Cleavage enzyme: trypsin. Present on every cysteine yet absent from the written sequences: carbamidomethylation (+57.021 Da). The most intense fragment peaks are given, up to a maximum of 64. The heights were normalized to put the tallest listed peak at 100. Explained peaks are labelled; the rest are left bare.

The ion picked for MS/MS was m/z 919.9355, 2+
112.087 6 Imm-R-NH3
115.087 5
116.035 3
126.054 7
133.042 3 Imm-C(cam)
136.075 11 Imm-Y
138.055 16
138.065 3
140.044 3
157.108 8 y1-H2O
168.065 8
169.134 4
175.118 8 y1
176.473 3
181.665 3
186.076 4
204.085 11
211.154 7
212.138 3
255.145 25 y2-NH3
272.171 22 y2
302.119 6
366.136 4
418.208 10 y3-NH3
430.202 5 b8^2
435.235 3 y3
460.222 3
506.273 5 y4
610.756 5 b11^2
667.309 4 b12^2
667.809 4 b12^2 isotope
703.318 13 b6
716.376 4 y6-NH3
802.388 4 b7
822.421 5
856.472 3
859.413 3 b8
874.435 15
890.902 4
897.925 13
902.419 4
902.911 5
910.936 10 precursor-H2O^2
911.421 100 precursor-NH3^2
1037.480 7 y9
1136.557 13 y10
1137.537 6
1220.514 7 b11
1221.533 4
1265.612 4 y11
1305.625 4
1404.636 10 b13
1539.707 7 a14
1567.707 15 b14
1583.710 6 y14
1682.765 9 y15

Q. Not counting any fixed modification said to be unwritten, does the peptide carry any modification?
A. No, there is none to report.

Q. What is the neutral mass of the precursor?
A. A neutral mass of 1837.856 Da follows from (m/z − 1.00728) × 2.

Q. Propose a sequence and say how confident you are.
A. RVCGTEVGCSNIAYPR, 0.99

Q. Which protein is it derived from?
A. Sodium/glucose cotransporter 2 (Slc5a2, Q923I7), residues 351 to 366.

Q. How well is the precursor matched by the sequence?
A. With a calculated m/z of 919.9354, the error comes to +0.1 ppm.

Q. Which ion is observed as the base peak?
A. The peak at m/z 911.421 belongs to precursor-NH3^2, i.e. the whole peptide after loss of ammonia.